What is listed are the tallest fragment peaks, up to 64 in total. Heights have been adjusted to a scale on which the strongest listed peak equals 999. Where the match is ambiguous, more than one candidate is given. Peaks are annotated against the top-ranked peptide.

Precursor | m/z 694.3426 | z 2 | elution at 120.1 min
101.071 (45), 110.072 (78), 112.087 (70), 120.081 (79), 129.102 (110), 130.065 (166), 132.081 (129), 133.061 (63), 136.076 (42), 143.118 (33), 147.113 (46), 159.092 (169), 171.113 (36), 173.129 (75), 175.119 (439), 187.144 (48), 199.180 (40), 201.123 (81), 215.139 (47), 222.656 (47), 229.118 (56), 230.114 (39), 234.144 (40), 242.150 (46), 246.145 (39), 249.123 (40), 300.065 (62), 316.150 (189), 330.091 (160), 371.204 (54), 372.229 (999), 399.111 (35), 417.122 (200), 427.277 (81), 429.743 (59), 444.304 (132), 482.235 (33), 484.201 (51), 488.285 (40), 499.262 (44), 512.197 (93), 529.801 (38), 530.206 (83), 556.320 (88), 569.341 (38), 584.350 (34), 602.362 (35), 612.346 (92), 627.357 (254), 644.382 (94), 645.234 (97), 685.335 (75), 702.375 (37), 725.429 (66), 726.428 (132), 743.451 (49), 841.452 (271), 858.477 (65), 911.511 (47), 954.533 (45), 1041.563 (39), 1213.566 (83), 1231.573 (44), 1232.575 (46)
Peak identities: [(112.087, "R-NH3 immonium"), (143.118, "VA-CO internal"), (159.092, "W immonium"), (171.113, "VA internal"), (173.129, "SL-CO internal"), (175.119, "y1+"), (201.123, "SL internal"), (229.118, "LD internal"), (316.150, "SLD internal"), (330.091, "b2+"), (372.229, "y6++"), (399.111, "b3-H2O+"), (417.122, "b3+"), (427.277, "y3-NH3+"), (429.743, "y7++"), (444.304, "y3+"), (512.197, "b4-H2O+"), (529.801, "y9++"), (530.206, "b4+"), (556.320, "y4-NH3+"), (627.357, "y5-NH3+"), (644.382, "y5+"), (645.234, "b5+"), (685.335, "precursor-H2O++"), (726.428, "y6-NH3+"), (743.451, "y6+"), (841.452, "y7-NH3+"), (858.477, "y7+"), (954.533, "y8-NH3+"), (1041.563, "y9-NH3+"), (1213.566, "b10+")]
Putative IDs:
  C[Pyro-carbamidomethyl]WSLDVAELRR (confidence 75%)
Measured neutral mass: 1386.671 Da

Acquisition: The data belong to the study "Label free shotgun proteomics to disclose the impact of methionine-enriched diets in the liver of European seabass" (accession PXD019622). Derived from Dicentrarchus labrax. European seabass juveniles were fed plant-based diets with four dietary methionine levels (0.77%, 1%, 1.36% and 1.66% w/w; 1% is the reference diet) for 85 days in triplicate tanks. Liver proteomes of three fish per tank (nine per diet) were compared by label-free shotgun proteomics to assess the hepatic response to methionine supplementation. Recorded for this sample: material: liver; time: 85 days of feeding. Digestion: trypsin. These spectra were measured on Q Exactive.